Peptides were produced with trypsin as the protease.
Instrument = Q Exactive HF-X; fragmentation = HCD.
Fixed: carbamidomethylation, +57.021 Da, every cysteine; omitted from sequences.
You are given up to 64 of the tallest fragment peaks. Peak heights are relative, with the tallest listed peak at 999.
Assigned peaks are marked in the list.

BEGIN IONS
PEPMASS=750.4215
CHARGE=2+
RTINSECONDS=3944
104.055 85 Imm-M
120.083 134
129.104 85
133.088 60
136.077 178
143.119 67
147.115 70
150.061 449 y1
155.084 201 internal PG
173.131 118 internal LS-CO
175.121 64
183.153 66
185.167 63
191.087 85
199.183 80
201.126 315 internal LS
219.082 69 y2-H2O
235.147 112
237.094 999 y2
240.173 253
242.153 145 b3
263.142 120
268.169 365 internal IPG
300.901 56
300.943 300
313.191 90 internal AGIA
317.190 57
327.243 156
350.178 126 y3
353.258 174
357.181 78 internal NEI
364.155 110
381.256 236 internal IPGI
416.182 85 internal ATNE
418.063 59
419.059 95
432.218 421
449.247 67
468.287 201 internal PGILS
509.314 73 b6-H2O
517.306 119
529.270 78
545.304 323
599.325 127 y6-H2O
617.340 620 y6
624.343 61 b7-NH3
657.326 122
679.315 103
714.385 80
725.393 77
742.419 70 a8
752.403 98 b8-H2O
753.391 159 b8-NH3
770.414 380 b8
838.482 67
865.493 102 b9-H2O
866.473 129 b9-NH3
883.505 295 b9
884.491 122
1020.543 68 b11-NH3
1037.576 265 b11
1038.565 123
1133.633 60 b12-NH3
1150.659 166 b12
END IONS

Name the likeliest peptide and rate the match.
IAGIATNEIPGILSM
Estimated probability: 0.99

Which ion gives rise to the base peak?
At m/z 237.094: y2, corresponding to the last 2 residues (SM), charge 1+.